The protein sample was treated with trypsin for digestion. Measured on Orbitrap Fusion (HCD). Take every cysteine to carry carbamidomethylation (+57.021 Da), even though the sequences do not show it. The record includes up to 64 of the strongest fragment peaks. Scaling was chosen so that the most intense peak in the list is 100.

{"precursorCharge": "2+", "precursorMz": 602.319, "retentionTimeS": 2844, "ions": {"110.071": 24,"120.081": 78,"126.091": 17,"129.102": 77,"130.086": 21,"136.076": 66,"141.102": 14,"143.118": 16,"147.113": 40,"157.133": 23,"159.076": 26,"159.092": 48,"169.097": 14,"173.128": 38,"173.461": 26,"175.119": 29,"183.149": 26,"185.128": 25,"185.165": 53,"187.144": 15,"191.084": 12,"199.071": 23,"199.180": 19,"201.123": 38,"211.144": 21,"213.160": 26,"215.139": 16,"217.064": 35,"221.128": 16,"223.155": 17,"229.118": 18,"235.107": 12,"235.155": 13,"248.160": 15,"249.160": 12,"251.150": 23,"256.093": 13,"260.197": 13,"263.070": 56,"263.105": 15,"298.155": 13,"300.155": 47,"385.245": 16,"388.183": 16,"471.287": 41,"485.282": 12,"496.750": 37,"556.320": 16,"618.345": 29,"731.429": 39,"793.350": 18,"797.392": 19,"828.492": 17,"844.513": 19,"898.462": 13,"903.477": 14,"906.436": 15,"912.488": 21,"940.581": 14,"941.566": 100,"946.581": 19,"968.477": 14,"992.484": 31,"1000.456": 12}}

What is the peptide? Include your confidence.
M[Oxidation]DPLIQELTK
How sure: confident

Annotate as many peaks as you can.
ion	m/z
y1-18	129.102
y1-17	130.086
y1	147.113
b2-64	199.071
y2	248.160
b2	263.070
y8^2	471.287
y5	618.345
y6	731.429
y7	844.513
y8	941.566

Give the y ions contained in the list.
y1, y2, y5, y6, y7 and y8.